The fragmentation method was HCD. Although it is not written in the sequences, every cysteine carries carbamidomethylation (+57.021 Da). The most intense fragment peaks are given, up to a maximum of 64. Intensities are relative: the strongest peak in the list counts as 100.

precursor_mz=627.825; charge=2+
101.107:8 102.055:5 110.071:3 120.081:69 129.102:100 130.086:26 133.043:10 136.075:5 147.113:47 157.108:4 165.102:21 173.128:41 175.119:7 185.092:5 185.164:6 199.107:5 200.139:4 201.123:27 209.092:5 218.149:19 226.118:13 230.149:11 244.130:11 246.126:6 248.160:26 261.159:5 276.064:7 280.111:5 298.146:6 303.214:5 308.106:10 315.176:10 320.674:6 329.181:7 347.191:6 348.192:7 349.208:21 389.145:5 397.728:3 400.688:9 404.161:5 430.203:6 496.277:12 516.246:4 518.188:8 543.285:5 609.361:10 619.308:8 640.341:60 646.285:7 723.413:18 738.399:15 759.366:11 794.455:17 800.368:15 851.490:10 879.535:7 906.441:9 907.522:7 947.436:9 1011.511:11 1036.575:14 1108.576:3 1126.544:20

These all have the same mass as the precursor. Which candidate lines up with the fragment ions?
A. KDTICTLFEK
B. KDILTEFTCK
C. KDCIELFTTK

Candidate C. For the b and y ions, the match counts are 4 for A, 4 for B and 14 for C.

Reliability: 99%
Ion assignments: 129.102 [y(1)-H2O]; 120.081 [imm(F)]; 147.113 [y(1)]; 130.086 [y(1)-NH3]; 248.160 [y(2)]; 349.208 [y(3)]; 1126.544 [y(9)]; 738.399 [y(6)]; 226.118 [b(2)-H2O]; 496.277 [y(4)]; 244.130 [b(2)]; 759.366 [b(6)]; 1011.511 [y(8)]; 230.149 [y(2)-H2O]; 133.043 [imm(C(cam))]; 609.361 [y(5)]; 851.490 [y(7)]; 906.441 [b(7)]; 518.188 [internal DCIE]; 101.107 [a(1)]; 619.308 [prec-NH3²⁺]; 646.285 [b(5)]; 389.145 [internal DCI]; 102.055 [imm(E)]; 404.161 [b(3)]; 516.246 [internal CIEL]